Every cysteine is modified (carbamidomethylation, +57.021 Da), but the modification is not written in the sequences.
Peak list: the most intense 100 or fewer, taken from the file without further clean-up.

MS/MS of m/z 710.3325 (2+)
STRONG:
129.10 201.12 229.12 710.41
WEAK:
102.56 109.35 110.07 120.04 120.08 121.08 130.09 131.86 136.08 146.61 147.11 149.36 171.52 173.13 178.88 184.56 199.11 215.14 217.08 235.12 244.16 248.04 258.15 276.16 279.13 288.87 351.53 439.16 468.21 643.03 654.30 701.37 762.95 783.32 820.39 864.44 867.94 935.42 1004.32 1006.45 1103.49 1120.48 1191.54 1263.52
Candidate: DLANADWNMIEK (firm)
Modifications: none
Calculated monoisotopic mass: 1418.6500 Da
Error: +0.3 ppm
Bond coverage: 7 of 11
Interpreted peaks:
y1-H2O: 129.10
y1-NH3: 130.09
y1: 147.11
a2: 201.12
b2: 229.12
y2-H2O: 258.15
y2: 276.16
y7 2+: 468.21
y6: 820.39
y7: 935.42
y8: 1006.45
y9-NH3: 1103.49
y9: 1120.48
y10: 1191.54

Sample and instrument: Experimental condition: run type: standard. The method of fragmentation was HCD. Material: synthetic peptides.